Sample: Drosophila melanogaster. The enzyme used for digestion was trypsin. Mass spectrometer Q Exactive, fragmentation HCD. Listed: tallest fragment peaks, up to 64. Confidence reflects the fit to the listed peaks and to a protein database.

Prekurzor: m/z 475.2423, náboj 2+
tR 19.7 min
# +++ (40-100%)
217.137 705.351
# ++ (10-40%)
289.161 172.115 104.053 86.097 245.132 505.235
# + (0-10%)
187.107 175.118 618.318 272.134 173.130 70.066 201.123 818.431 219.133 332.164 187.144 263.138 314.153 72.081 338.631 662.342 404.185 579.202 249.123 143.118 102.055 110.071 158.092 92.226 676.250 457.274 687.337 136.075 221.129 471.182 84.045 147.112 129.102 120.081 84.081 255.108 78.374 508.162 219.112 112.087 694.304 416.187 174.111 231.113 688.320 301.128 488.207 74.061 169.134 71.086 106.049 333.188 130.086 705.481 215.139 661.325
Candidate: MISLTDNR
Estimated confidence: secure, 99%
Modified residues: none
Formula: C38H68N12O14S
Calculated mass: 948.4699 Da
Precursor error: +0.2 ppm
Backbone bonds with an ion: 7 of 7
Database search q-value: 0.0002
Observed mass: 948.470 Da
Residues the ladder does not order: none
Peak labels: imm(T) = 74.061 | imm(L/I) = 86.097 | imm(M) = 104.053 | imm(R-NH3) = 112.087 | y1-NH3+ = 158.092 | IS-CO internal = 173.130 | y1+ = 175.118 | LT-CO internal = 187.144 | IS internal = 201.123 | LT internal = 215.139 | a2+ = 217.137 | b2+ = 245.132 | y2-NH3+ = 272.134 | y2+ = 289.161 | b3-H2O+ = 314.153 | b3+ = 332.164 | y3+ = 404.185 | y4-NH3+ = 488.207 | y4+ = 505.235 | y5+ = 618.318 | b6+ = 661.325 | y6-H2O+ = 687.337 | y6-NH3+ = 688.320 | y6+ = 705.351 | y7+ = 818.431